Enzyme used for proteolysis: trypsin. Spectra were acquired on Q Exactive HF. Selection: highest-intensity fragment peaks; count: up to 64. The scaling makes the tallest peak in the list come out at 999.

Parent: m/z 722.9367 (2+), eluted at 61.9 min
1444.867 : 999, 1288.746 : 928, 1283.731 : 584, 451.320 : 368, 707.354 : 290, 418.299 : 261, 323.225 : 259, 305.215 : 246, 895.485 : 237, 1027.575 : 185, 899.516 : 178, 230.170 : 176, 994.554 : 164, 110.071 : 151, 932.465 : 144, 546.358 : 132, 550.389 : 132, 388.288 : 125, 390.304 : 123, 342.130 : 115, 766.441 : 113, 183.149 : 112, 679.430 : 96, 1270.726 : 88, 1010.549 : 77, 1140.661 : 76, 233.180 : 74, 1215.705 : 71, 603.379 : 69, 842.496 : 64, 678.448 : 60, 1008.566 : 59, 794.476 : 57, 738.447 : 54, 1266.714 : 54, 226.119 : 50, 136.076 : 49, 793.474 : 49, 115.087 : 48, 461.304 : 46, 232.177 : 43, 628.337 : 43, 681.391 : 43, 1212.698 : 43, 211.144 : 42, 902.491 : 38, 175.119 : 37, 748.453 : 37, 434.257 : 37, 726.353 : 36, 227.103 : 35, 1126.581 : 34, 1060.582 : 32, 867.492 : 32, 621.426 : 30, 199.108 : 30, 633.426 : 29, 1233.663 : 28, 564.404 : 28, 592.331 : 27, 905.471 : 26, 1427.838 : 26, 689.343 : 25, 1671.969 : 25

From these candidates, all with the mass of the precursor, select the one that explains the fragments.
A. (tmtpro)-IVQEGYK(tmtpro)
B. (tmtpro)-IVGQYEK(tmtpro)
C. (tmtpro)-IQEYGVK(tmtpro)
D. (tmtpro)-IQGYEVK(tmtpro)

Answer: D ((tmtpro)-IQGYEVK(tmtpro)). The b and y ions that match come to 4 for A, 4 for B, 8 for C and 12 for D.

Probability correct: 99%
Fragment matches: immonium Y at 136.08 | intact tag at 305.22 | a1 at 390.30 | b1 at 418.30 | y1 at 451.32 | b2 at 546.36 | y2 at 550.39 | b3 at 603.38 | y3 at 679.43 | a4 at 738.45 | b4 at 766.44 | y4 at 842.50 | a5 at 867.49 | b5 at 895.49 | y5 at 899.52 | b6 at 994.55 | y6-NH3 at 1010.55 | y6 at 1027.58 | p at 1444.87
Likely also present: (tmtpro)-EASDPQPEDVDGGLK(tmtpro) (3+, m/z 722.38): y2 at 564.40 | b3 at 592.33 | y3 at 621.43 | y4 at 678.45 | b4 at 707.35 | y5 at 793.47 | b6 at 932.47 | y9 at 1233.66